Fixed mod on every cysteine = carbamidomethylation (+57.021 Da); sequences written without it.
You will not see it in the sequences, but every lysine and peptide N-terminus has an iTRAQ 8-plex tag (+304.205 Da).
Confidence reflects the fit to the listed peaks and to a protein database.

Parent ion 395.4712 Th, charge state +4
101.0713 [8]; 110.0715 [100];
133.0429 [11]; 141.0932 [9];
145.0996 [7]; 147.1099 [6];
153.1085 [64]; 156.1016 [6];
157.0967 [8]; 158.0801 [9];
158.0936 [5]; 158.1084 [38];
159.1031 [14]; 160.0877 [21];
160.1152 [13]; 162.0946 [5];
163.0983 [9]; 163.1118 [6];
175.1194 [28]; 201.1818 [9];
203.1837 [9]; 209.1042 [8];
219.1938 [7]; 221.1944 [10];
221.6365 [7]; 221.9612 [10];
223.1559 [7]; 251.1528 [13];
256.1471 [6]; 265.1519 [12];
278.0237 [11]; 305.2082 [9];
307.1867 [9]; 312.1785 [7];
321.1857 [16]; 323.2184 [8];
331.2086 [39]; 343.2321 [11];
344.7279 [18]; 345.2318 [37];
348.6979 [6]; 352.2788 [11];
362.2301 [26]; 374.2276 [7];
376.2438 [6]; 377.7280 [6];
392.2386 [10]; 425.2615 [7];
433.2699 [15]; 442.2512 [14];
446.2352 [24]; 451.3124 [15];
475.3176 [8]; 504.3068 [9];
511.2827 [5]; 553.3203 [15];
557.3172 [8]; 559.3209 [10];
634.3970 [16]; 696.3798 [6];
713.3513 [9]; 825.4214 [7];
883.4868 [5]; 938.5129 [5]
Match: QAHLEHLDGVR, near certain, 99%
Modified residues: only the fixed ones
Elemental formula: C61[13C]7H111N22[15N]O20
Bond coverage: 9 of 10
Protein match: Peptidase M28 domain-containing protein (C7M84_012067, A0A423SZY3)
Protein positions: 27-37
Observed mass: 1577.856 Da
Termini: one end was not made by the enzyme
Peak assignments:
110.0715	Imm-H
331.2086	y3
175.1194	y1
446.2352	y4
321.1857	b3^2
433.2699	b1
442.2512	b5^2
559.3209	y5
504.3068	b2
101.0713	Imm-Q
312.1785	b3-H2O^2
825.4214	y7
377.7280	b4^2
696.3798	y6
348.6979	y6^2
158.0936	y1-NH3
938.5129	y8
883.4868	b5

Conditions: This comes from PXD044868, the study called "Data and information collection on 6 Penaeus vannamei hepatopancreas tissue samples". Species sampled: Penaeus vannamei. Sample conditions: material: hepatopancreas; treatment: white spot syndrome virus infection; time: 12 h post infection. The digest was prepared with trypsin. The measurements were made on Q Exactive HF.